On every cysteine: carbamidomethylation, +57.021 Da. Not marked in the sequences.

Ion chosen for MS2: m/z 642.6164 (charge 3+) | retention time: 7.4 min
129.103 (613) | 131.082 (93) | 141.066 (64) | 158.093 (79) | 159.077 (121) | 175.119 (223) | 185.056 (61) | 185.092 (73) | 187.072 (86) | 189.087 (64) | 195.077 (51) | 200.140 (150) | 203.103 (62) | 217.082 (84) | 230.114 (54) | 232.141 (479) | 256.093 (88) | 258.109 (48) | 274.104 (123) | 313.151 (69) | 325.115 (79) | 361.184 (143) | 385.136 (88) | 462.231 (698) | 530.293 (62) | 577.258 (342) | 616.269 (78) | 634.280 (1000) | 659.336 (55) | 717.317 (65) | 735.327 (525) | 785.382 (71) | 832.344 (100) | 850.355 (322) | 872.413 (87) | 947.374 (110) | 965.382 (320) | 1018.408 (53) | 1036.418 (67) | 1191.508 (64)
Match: AKTTQEGSSADDTGDTEGR
Match confidence: 0.99
Theoretical neutral mass: 1924.8246 Da
Precursor mass error: +1.4 ppm
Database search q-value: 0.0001
Protein: Transcriptional regulator ATRX (Atrx, Q61687)
Position in protein: 847-865
Organism: Mus musculus
Ion assignments:
ion	m/z
internal SA-CO	131.082
internal SA-H2O	141.066
y1-NH3	158.093
internal SA	159.077
y1	175.119
internal TT-H2O	185.092
internal EG	187.072
internal DT-CO	189.087
b2	200.140
internal TT	203.103
internal DT	217.082
internal TQ	230.114
y2	232.141
internal EGS-H2O	256.093
internal QE	258.109
internal EGS	274.104
y3	361.184
y4	462.231
b5	530.293
y5	577.258
y6-H2O	616.269
y6	634.280
b6	659.336
y7-H2O	717.317
y7	735.327
b8-H2O	785.382
y8-H2O	832.344
y8	850.355
b9-H2O	872.413
y9-H2O	947.374
y9	965.382
y10-H2O	1018.408
y10	1036.418
b12	1191.508

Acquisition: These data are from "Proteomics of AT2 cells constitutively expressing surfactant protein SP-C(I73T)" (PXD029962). The sample was obtained from Mus musculus. AT2 cells isolated, proteins extracted by MPLEx, reduced, alkylated, trypsin digested, C18 desalted; nanoLC (70 cm C18) on Q Exactive HF-X, data-dependent HCD, label-free. Sample details: strain: C57BL/6J; material: isolated lung alveolar type 2 cells; genotype: wild type (WT/CreERT). Enzyme used for proteolysis: trypsin. For these spectra the fragmentation method was HCD.